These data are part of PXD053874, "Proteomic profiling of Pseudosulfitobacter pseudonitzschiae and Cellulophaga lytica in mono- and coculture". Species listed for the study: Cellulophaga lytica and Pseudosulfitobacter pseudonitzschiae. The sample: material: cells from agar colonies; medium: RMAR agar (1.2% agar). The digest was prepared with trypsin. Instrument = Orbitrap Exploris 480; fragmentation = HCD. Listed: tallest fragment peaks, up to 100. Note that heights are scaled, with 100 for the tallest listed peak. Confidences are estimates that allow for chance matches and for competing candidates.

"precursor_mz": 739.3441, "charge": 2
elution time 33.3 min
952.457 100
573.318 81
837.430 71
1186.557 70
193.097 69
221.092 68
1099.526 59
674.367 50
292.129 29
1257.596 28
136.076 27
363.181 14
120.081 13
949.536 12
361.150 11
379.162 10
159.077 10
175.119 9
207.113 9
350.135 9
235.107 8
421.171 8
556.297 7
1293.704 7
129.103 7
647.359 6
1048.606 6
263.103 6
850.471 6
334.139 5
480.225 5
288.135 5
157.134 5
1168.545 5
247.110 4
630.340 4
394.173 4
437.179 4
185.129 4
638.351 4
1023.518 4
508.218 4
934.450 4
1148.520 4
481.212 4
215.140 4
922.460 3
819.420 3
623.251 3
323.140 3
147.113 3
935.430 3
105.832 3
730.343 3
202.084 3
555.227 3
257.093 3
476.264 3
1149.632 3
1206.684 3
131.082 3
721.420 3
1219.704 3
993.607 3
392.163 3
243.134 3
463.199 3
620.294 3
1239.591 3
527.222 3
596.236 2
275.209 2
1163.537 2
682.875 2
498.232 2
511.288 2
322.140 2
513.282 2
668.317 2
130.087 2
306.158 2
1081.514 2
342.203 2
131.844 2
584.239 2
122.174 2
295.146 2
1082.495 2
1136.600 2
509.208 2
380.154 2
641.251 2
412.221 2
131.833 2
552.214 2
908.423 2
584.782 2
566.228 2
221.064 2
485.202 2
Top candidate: GYASFDYTPIGMR (0.99)
PTMs: none | Formula: C67H96N16O20S | Monoisotopic mass: 1476.6708 Da | Precursor mass error: +2.0 ppm | Bonds covered: 11 of 12 | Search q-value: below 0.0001 | Protein's organism: Cellulophaga lytica | Precursor neutral mass: 1476.674 Da | Residues whose order the peaks leave open: G1-Y2
Annotation:
175.12 y1 +R
306.16 y2 +M
363.18 y3 +G
476.26 y4 +I
573.32 y5 +P
674.37 y6 +T
837.43 y7 +Y
952.46 y8 +D
1099.53 y9 +F
1186.56 y10 +S
1257.60 y11 +A
221.09 b2 +GY
292.13 b3 +A
379.16 b4 +S
641.25 b6 +FD
556.30 y5-NH3
819.42 y7-H2O
934.45 y8-H2O
935.43 y8-NH3
1081.51 y9-H2O
1082.50 y9-NH3
1168.55 y10-H2O
584.78 y10-H2O++
1239.59 y11-H2O
620.29 y11-H2O++
361.15 b4-H2O
508.22 b5-H2O
623.25 b6-H2O
193.10 a2
730.34 precursor-H2O++
131.08 internal-AS-CO
159.08 internal-AS
207.11 internal-YA-CO
235.11 internal-YA
263.10 internal-FD
322.14 internal-YAS
350.14 internal-SFD
421.17 internal-ASFD
120.08 immonium F
136.08 immonium Y